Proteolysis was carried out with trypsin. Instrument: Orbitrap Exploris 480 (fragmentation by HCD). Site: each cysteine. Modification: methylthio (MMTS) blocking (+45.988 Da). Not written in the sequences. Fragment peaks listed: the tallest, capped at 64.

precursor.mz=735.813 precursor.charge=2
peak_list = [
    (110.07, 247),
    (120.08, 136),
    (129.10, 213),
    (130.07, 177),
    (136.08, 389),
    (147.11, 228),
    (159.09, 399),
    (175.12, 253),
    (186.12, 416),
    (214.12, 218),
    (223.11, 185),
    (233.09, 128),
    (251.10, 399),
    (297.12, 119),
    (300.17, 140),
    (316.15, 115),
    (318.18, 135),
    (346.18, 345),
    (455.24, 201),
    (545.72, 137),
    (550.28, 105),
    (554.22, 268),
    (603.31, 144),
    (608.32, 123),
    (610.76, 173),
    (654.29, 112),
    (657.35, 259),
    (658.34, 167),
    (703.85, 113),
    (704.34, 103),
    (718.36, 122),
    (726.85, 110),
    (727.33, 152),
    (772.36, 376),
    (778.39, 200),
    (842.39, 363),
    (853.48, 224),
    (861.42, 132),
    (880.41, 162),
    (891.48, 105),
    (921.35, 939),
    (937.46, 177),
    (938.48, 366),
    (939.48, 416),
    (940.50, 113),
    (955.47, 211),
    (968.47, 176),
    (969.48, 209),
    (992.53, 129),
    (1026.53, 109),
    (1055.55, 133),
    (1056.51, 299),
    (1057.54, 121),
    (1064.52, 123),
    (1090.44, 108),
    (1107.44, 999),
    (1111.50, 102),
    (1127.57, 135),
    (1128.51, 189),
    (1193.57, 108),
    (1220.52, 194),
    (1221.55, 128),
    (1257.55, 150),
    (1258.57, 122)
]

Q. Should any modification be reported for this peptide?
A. No, there is none to report.

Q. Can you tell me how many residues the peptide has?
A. 12 amino acid residues.

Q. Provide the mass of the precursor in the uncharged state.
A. A neutral mass of 1469.611 Da follows from (m/z − 1.00728) × 2.

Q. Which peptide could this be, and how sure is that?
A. YSIWCSTEHGNK, probability 99%

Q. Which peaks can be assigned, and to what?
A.
imm H 110.07
y1-H2O 129.10
imm Y 136.08
y1 147.11
imm W 159.09
a2 223.11
b2-H2O 233.09
b2 251.10
int(IW) 300.17
y3 318.18
b3-H2O 346.18
y4 455.24
y9++ 554.22
y10++ 610.76
y7 772.36
y8 921.35
y9 1107.44
y10 1220.52

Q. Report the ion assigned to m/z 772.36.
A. The peak at m/z 772.36 comes from y7, that is, the last 7 residues (STEHGNK), charge 1+.

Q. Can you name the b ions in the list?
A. b2.

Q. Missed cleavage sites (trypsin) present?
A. None present.